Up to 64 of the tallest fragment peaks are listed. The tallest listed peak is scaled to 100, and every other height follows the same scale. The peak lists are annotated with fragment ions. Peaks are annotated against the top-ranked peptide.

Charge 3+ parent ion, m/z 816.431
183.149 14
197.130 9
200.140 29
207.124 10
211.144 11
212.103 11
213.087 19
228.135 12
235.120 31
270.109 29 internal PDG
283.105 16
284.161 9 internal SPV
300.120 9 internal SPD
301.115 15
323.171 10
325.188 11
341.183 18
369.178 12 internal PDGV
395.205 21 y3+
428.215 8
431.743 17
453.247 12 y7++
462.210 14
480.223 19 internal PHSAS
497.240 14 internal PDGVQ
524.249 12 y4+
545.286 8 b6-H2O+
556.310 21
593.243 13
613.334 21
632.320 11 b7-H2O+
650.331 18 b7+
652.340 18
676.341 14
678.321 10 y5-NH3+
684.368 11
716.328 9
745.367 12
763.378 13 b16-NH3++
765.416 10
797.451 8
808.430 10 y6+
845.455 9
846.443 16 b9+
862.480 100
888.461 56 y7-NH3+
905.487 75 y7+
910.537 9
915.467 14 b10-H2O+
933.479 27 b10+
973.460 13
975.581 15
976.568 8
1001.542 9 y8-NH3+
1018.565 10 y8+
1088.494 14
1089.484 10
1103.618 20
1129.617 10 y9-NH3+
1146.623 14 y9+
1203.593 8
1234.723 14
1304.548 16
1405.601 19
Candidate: GIPHSASPVSPDGVQIPLK(carb)EYGR (confidence 0.40)

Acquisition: Derived from Homo sapiens. The enzyme used for digestion was trypsin. Instrument: Q Exactive; fragmentation: HCD.